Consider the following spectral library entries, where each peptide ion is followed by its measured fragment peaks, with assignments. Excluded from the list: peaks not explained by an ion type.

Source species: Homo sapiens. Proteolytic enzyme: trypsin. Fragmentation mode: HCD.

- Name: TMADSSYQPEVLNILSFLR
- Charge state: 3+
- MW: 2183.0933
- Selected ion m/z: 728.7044
# m/z | intensity (%) | annotation
101.07 | 15 | imm. Q
120.08 | 8 | imm. F
136.08 | 48 | imm. Y
175.12 | 18 | y1
187.07 | 5 | internal-AD
199.11 | 21 | internal-PE-CO
200.14 | 10 | internal-LN-CO
205.10 | 44 | a2
227.10 | 56 | internal-PE
228.14 | 16 | internal-LN
233.10 | 32 | b2
288.20 | 5 | y2
292.13 | 12 | internal-YQ
304.13 | 7 | b3
318.11 | 5 | internal-MAD
326.17 | 27 | internal-PEV
338.14 | 6 | internal-SSY
419.16 | 9 | b4
435.27 | 13 | y3
439.26 | 8 | internal-PEVL
488.18 | 7 | b5-H2O
506.19 | 10 | b5
522.30 | 63 | y4
553.30 | 12 | internal-PEVLN
575.21 | 13 | b6-H2O
593.23 | 10 | b6
635.39 | 100 | y5
642.37 | 8 | y11-NH3++
650.89 | 14 | y11++
666.38 | 7 | internal-PEVLNI
705.91 | 6 | y12-H2O++
738.28 | 10 | b7-H2O
748.47 | 30 | y6
756.29 | 8 | b7
845.49 | 6 | y7-NH3
862.52 | 81 | y7
866.33 | 11 | b8-H2O
884.35 | 29 | b8
958.58 | 5 | y8-NH3
975.60 | 54 | y8
1057.64 | 5 | y9-NH3
1074.67 | 31 | y9
1110.44 | 9 | b10
1203.71 | 9 | y10
1209.51 | 6 | b11
1283.74 | 12 | y11-NH3
1300.77 | 61 | y11
END
Assignment confidence: 99%

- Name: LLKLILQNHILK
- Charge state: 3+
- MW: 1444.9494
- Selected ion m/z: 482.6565
# m/z | intensity (%) | annotation
101.07 | 6 | imm. Q
110.07 | 11 | imm. H
129.10 | 100 | y1-H2O
130.09 | 15 | y1-NH3
147.11 | 20 | y1
199.18 | 83 | a2
227.18 | 23 | b2
242.15 | 5 | internal-LQ
242.19 | 17 | y2-H2O
260.20 | 18 | y2
355.27 | 13 | b3
365.19 | 6 | internal-NHI
373.28 | 5 | y3
380.17 | 4 | internal-QNH
407.27 | 4 | y10+++
433.27 | 6 | y7++
440.36 | 6 | a4
444.96 | 4 | y11+++
445.30 | 5 | y11+++ isotope
468.36 | 14 | b4
489.81 | 11 | y8++
493.25 | 5 | internal-LQNH
510.34 | 8 | y4
537.35 | 15 | b9++
546.35 | 8 | y9++
581.43 | 12 | b5
593.89 | 7 | b10++
601.89 | 8 | y10-NH3++
610.40 | 36 | y10++
624.38 | 13 | y5
666.94 | 12 | y11++
735.42 | 8 | y6-NH3
752.44 | 16 | y6
865.52 | 27 | y7
978.61 | 20 | y8
1091.69 | 16 | y9
END
Assignment confidence: 99%

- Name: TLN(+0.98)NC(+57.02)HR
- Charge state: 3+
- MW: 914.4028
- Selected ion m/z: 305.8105
# m/z | intensity (%) | annotation
110.07 | 15 | imm. H
112.09 | 7 | imm. R-NH3
133.04 | 6 | imm. C(cam)
158.09 | 4 | y1-NH3
175.12 | 46 | y1
187.15 | 100 | a2
201.12 | 8 | internal-LN(+0.98)-CO
202.08 | 4 | internal-N(+0.98)N-CO
215.14 | 6 | b2
228.10 | 4 | y3-NH3++
229.12 | 5 | internal-LN(+0.98)
230.08 | 10 | internal-N(+0.98)N
236.61 | 11 | y3++
285.12 | 12 | y4-NH3++
293.63 | 34 | y4++
294.17 | 4 | y2-H2O
295.15 | 4 | y2-NH3
298.10 | 4 | internal-C(+57.02)H
312.18 | 31 | y2
342.63 | 24 | y5-NH3++
351.14 | 64 | y5++
407.69 | 19 | y6++
455.18 | 3 | y3-NH3
472.21 | 39 | y3
569.23 | 6 | y4-NH3
586.25 | 27 | y4
684.26 | 6 | y5-NH3
701.28 | 34 | y5
END
Assignment confidence: 95%

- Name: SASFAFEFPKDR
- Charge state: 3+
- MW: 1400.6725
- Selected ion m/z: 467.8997
# m/z | intensity (%) | annotation
102.06 | 3 | imm. E
120.08 | 46 | imm. F
131.08 | 100 | a2
159.08 | 47 | b2
175.12 | 20 | y1
191.12 | 19 | internal-FA-CO
207.11 | 50 | internal-SF-CO
217.10 | 2 | internal-SF-H2O
219.11 | 16 | internal-FA
226.15 | 2 | internal-PK
228.10 | 5 | b3-H2O
235.11 | 28 | internal-SF
246.11 | 6 | b3
249.12 | 6 | internal-FE-CO
258.15 | 4 | y4++
277.12 | 10 | internal-FE
288.14 | 8 | internal-ASF-H2O
290.15 | 3 | y2
306.14 | 19 | internal-ASF
331.68 | 8 | y5++
348.15 | 6 | internal-AFE
366.18 | 2 | internal-FAF
387.20 | 4 | y6-H2O++
396.21 | 5 | y6++
418.24 | 2 | y3
453.22 | 2 | internal-SFAF
469.74 | 21 | y7++
498.27 | 2 | y4-NH3
505.26 | 33 | y8++
515.29 | 42 | y4
578.79 | 7 | y9++
622.31 | 11 | y10++
662.36 | 32 | y5
773.39 | 3 | y6-H2O
791.40 | 27 | y6
938.47 | 21 | y7
1009.51 | 20 | y8
END
Assignment confidence: 99%